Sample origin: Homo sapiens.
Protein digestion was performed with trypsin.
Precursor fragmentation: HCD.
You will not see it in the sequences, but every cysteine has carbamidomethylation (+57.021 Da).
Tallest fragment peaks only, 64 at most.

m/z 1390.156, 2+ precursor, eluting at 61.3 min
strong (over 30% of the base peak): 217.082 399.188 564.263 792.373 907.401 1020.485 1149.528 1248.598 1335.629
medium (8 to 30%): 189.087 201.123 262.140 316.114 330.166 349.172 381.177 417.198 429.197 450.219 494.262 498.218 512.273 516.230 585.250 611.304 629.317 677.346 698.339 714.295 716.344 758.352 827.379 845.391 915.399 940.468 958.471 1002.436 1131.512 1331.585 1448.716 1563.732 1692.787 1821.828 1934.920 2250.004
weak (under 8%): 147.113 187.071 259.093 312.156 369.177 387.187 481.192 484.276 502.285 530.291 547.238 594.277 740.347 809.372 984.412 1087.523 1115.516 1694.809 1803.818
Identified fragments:
ion	m/z
y1	147.113
int(GE)	187.071
a2	189.087
int(IS)	201.123
b2	217.082
int(EE)	259.093
y2	262.140
b3-H2O	312.156
int(GEE)	316.114
b3	330.166
y3	349.172
int(SIGE)	387.187
b4-H2O	399.188
b4	417.198
int(IGEE)	429.197
y4	450.219
b5-H2O	512.273
y5-NH3	547.238
y5	564.263
y6	677.346
b7-H2O	698.339
b7	716.344
y7	792.373
b8-H2O	827.379
b8	845.391
y8	907.401
b9-H2O	940.468
b9	958.471
y9	1020.485
b10	1087.523
y10-H2O	1131.512
y10	1149.528
y11	1248.598
b12	1331.585
y12	1335.629
y13	1448.716
y14	1563.732
y15	1692.787
y16-H2O	1803.818
y16	1821.828
y17	1934.920
y20	2250.004
What it could be:
- SEISIGEEIEEDLSVEIDDINTSDK | firm, 99%
Modified residues: none
Molecular formula: C115H187N27O52